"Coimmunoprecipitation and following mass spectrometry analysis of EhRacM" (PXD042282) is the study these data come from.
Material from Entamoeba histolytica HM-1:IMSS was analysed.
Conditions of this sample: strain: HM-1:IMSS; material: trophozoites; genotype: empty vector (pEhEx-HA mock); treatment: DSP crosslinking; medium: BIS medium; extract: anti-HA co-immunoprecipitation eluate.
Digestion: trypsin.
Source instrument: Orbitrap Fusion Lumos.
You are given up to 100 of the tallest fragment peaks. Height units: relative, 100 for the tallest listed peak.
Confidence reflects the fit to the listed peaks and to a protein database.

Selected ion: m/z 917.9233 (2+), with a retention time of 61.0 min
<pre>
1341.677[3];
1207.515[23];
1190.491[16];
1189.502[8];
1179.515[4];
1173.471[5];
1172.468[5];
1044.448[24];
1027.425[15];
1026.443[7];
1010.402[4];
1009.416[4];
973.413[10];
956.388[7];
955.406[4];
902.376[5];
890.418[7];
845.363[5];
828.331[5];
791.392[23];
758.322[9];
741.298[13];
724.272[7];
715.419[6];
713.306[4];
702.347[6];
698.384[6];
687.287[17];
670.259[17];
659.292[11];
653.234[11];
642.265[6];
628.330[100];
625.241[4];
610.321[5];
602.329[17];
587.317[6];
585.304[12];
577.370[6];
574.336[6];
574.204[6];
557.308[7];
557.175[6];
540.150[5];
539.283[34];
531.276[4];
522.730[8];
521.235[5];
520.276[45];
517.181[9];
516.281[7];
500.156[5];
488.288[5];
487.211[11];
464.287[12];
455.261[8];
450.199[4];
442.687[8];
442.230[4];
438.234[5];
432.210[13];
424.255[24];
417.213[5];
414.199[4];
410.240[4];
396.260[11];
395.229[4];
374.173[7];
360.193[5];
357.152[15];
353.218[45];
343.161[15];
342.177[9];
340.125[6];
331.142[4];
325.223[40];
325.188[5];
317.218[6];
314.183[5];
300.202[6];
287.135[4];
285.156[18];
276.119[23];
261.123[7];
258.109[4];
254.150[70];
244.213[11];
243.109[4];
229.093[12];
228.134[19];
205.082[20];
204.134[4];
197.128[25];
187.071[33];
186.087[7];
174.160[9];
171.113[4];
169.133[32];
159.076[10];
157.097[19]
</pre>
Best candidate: NNQC[+57.0215]GIASGAAYPVGVADA, 99%
Modified residues: carbamidomethylation on C4; Theoretical neutral mass: 1833.8316 Da; Mass error: +0.3 ppm; Explained intensity: 59%; Backbone bonds with an ion: 15 of 18; Protein match: Cysteine proteinase, putative (EHI_168240, A0A8U0WQ39); Residues: 300-318; Protein's organism: Entamoeba histolytica; Residues whose order the peaks leave open: G15-V16, D18-A19
Annotated peaks: 205.082 y(2), 276.119 y(3), 432.210 y(5), 531.276 y(6), 628.330 y(7), 791.392 y(8), 229.093 b(2), 357.152 b(3), 517.181 b(4), 574.204 b(5), 687.287 b(6), 758.322 b(7), 845.363 b(8), 902.376 b(9), 973.413 b(10), 1044.448 b(11), 1207.515 b(12), 187.071 y(2)-H2O, 258.109 y(3)-H2O, 414.199 y(5)-H2O, 610.321 y(7)-H2O, 340.125 b(3)-NH3, 500.156 b(4)-NH3, 557.175 b(5)-NH3, 670.259 b(6)-NH3, 741.298 b(7)-NH3, 828.331 b(8)-NH3, 955.406 b(10)-H2O, 956.388 b(10)-NH3, 1026.443 b(11)-H2O, 1027.425 b(11)-NH3, 1189.502 b(12)-H2O, 1190.491 b(12)-NH3, 659.292 a(6), 1179.515 a(12), 228.134 internal-GVA, 254.150 internal-PVG, 287.135 internal-ASGA, 331.142 internal-C[+57.0215]GI, 343.161 internal-GVAD, 353.218 internal-PVGV, 360.193 internal-YPV, 417.213 internal-YPVG, 424.255 internal-PVGVA, 539.283 internal-PVGVAD